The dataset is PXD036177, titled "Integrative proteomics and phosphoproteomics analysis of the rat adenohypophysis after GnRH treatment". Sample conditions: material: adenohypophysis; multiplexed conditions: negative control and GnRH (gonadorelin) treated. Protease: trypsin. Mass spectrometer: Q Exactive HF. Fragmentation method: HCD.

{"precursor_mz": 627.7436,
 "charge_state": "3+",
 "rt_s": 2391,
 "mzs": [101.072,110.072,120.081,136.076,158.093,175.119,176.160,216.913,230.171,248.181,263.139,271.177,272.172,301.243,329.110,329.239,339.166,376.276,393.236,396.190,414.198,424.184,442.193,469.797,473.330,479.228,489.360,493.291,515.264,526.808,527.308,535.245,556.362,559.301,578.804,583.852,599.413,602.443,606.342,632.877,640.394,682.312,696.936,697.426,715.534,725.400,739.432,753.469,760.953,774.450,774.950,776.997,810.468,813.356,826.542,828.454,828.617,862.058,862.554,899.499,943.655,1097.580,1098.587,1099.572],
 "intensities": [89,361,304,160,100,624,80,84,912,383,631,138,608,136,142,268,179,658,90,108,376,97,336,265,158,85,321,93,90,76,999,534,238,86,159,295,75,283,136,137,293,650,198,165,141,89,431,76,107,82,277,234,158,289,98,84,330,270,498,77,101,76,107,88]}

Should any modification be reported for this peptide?
Yes, this peptide carries a TMT 6/10/11-plex tag on the N-terminus, a TMT 6/10/11-plex tag on K3 and a TMT 6/10/11-plex tag on K10.

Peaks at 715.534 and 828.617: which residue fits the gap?
gap=113.083; residue=leucine or isoleucine (L/I); residue mass=113.084

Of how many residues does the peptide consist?
10 residues.

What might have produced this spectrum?
(+229.16)-VHK(+229.16)DDLILLK(+229.16)
Probability: 99%

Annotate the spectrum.
527.308 b5++
230.171 intact tag
376.276 y1
110.072 immonium H
828.617 y5
489.360 y2
583.852 b6++
640.394 b7++
602.443 y3
329.239 b1
469.797 b4++
776.997 y9++
696.936 b8++
715.534 y4
301.243 a1
753.469 b9++

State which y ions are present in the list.
y1, y2, y3, y4, y5 and y9.